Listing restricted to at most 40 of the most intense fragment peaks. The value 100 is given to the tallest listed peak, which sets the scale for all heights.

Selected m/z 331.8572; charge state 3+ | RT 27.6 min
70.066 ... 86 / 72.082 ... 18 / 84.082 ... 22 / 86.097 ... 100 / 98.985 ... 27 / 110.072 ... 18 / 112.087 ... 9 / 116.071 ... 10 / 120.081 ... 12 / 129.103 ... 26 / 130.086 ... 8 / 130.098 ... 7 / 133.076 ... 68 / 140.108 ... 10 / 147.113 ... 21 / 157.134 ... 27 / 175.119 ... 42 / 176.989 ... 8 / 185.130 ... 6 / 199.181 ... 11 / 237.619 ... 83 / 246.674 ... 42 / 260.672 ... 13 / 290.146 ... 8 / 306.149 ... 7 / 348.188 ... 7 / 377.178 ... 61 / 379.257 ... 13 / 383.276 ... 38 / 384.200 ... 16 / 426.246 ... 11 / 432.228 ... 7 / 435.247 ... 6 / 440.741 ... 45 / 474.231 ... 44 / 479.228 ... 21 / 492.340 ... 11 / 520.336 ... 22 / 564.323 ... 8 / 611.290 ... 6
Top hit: LLRHPSDR (99%)
Molecular formula: C42H72N16O12; Error: -1.8 ppm; Protein match: NudC domain-containing protein 3 (NUDCD3, Q8IVD9); Neutral mass: 992.550 Da; Residues whose order the peaks leave open: none
Annotated peaks: y1 (175.119) | y2 (290.146) | y3 (377.178) | y4 (474.231) | y4++ (237.619) | y5 (611.290) | y5++ (306.149) | y6++ (384.200) | y7++ (440.741) | b3 (383.276) | b4 (520.336) | b4++ (260.672) | y7-NH3++ (432.228) | a2 (199.181) | a4 (492.340) | imm P (70.066) | imm L/I (86.097) | imm H (110.072) | imm R-NH3 (112.087)

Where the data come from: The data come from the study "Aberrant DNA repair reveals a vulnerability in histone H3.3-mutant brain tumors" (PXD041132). The sample was taken from Homo sapiens. Experimental condition: strain: U2OS; material: cells (histone gel bands from total extract). Digest: trypsin. Setup: Q Exactive HF, HCD.